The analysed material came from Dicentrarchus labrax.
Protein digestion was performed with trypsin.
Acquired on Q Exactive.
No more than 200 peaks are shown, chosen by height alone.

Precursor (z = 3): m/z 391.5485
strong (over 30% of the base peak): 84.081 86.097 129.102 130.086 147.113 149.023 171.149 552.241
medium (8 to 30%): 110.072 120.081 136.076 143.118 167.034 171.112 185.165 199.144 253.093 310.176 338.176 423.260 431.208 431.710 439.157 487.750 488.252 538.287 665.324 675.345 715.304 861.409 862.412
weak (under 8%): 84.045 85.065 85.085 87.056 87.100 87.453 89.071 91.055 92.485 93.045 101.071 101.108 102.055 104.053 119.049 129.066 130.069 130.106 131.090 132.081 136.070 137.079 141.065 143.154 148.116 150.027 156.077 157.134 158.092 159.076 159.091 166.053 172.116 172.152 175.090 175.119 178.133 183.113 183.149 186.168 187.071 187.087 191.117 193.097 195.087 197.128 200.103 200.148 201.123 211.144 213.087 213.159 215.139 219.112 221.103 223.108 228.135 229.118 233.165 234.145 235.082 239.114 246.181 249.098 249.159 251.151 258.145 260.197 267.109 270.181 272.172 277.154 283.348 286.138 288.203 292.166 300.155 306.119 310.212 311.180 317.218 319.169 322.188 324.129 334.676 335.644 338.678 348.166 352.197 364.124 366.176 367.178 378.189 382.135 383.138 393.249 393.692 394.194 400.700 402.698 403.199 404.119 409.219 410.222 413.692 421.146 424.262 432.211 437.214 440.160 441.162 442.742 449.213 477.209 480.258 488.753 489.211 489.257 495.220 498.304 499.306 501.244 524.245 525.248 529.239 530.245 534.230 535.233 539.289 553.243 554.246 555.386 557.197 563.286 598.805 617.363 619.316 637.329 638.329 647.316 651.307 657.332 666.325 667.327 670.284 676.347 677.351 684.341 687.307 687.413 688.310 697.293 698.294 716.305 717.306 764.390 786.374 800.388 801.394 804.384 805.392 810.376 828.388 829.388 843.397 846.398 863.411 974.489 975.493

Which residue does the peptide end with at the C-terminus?
Lysine, written K.

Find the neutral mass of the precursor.
Subtract 1.00728 from the m/z and multiply the result by 3: 1171.624 Da.

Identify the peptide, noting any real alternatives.
VVLGEHDLYK - very high

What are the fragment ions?
84.045 -> E-H2O immonium, 84.081 -> K-NH3 immonium, 85.085 -> K-NH3 immonium M+1, 86.097 -> L/I immonium, 87.100 -> L/I immonium M+1, 101.108 -> K immonium, 102.055 -> E immonium, 110.072 -> H immonium, 129.102 -> y1-H2O, 130.086 -> y1-NH3, 130.106 -> y1-H2O M+1, 131.090 -> y1-NH3 M+1, 136.076 -> Y immonium, 137.079 -> Y immonium M+1, 143.118 -> int(LG-CO), 147.113 -> y1, 148.116 -> y1 M+1, 159.076 -> int(GE-CO), 171.112 -> int(LG), 171.149 -> a2, 172.116 -> int(LG) M+1, 172.152 -> a2 M+1, 185.165 -> int(VL-CO), 186.168 -> int(VL-CO) M+1, 187.071 -> int(GE), 199.144 -> b2, 200.148 -> b2 M+1, 201.123 -> int(DL-CO), 213.159 -> int(VL), 229.118 -> int(DL), 239.114 -> int(EH-CO), 249.098 -> int(EH-H2O), 249.159 -> int(LY-CO), 253.093 -> int(HD), 267.109 -> int(EH), 270.181 -> int(VLG), 277.154 -> int(LY), 292.166 -> y2-H2O, 300.155 -> int(LGE), 306.119 -> int(GEH-H2O), 310.176 -> y2, 311.180 -> y2 M+1, 324.129 -> int(GEH), 338.176 -> y5²⁺, 338.678 -> y5²⁺ M+1, 364.124 -> int(EHD-H2O), 366.176 -> int(HDL), 367.178 -> int(HDL) M+1, 382.135 -> int(EHD), 383.138 -> int(EHD) M+1, 393.692 -> y6-H2O²⁺, 394.194 -> y6-H2O²⁺ M+1, 402.698 -> y6²⁺, 403.199 -> y6²⁺ M+1, 423.260 -> y3, 424.262 -> y3 M+1, 431.208 -> y7²⁺, 431.710 -> y7²⁺ M+1, 432.211 -> y7²⁺ M+2, 437.214 -> int(LGEH), 439.157 -> int(GEHD), 440.160 -> int(GEHD) M+1, 441.162 -> int(GEHD) M+2, 487.750 -> y8²⁺, 488.252 -> y8²⁺ M+1, 488.753 -> y8²⁺ M+2, 489.257 -> y8²⁺ M+3, 495.220 -> int(EHDL), 529.239 -> int(HDLY), 530.245 -> int(HDLY) M+1, 538.287 -> y4, 539.289 -> y4 M+1, 657.332 -> y5-H2O, 675.345 -> y5, 676.347 -> y5 M+1, 677.351 -> y5 M+2, 786.374 -> y6-H2O, 804.384 -> y6, 805.392 -> y6 M+1, 843.397 -> y7-H2O, 861.409 -> y7, 862.412 -> y7 M+1, 863.411 -> y7 M+2, 974.489 -> y8, 975.493 -> y8 M+1

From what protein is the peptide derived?
pancreatic elastase (LOC127372260, A0A8C4H7H0), residues 86 to 95; it is shared, with other genes numbering 1.

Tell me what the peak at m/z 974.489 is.
m/z: 974.489 | Ion: y8 | Description: the last 8 residues (LGEHDLYK), charge 1+

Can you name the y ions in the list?
y1, y2, y3, y4, y5, y6, y7 and y8.